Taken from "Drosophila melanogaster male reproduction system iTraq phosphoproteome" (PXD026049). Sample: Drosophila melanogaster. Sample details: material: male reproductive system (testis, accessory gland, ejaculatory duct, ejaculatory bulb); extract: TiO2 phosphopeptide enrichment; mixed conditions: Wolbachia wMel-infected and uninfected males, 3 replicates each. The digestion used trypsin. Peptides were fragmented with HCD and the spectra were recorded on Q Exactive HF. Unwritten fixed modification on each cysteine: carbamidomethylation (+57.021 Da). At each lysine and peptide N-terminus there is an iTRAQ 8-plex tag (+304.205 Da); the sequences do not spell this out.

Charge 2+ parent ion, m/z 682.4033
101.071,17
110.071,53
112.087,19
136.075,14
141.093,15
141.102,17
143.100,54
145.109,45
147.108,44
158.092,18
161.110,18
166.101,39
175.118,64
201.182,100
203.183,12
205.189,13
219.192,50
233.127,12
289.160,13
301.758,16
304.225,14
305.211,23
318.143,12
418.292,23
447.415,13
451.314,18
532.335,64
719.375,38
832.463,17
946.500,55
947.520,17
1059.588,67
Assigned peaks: y1 +R = 175.118 | y3 +GG = 289.160 | y7 = 719.375 | y8 +L = 832.463 | y9 +N = 946.500 | b1 +L = 418.292 | b2 +N = 532.335 | y1-NH3 = 158.092 | GPY internal = 318.143 | Imm-R-NH3 = 112.087 | Imm-Y = 136.075 | cleaved tag = 305.211
Possible peptides:
- LNLGPYLGGR 99%
PTMs: only the fixed ones
Calculated mass: 1362.7926 Da
Cleavages seen: 5 of 9
Protein's organism: Drosophila melanogaster
Neutral mass: 1362.792 Da